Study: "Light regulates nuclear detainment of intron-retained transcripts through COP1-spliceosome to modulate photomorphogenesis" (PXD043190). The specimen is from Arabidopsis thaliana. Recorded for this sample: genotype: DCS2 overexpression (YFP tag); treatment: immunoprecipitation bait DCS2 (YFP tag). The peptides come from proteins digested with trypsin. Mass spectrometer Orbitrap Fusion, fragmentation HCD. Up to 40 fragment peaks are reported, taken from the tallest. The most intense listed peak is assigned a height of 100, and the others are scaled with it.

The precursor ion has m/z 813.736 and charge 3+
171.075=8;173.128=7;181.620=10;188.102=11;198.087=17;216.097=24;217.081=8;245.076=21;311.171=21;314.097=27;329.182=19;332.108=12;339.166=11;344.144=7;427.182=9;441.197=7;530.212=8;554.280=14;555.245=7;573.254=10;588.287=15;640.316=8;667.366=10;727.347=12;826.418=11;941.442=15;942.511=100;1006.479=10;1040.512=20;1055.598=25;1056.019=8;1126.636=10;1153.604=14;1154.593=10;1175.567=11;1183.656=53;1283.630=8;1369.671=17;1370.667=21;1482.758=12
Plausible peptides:
1) NTIVGEDEVLSEIVDVSHQAER, very high
PTMs: none
Elemental formula: C102H167N29O40
Backbone bonds with an ion: 12 of 21
Precursor neutral mass: 2438.186 Da
Peak identities: 188.10 -> y_3^2; 198.09 -> b_2-18; 216.10 -> b_2; 311.17 -> b_3-18; 329.18 -> b_3; 344.14 -> internal-DEV; 640.32 -> y_5; 727.35 -> y_6; 826.42 -> y_7; 941.44 -> y_8; 1006.48 -> y_18^2; 1040.51 -> y_9; 1056.02 -> y_19^2; 1153.60 -> y_10; 1369.67 -> y_12; 1370.67 -> y_12 iso1; 1482.76 -> y_13
Apparently also in the isolation window: DESIGALPIDDLIEK (2+, m/z 814.42): 245.08 -> b_2; 332.11 -> b_3; 573.25 -> b_6; 942.51 -> y_8; 1055.60 -> y_9; 1126.64 -> y_10; 1183.66 -> y_11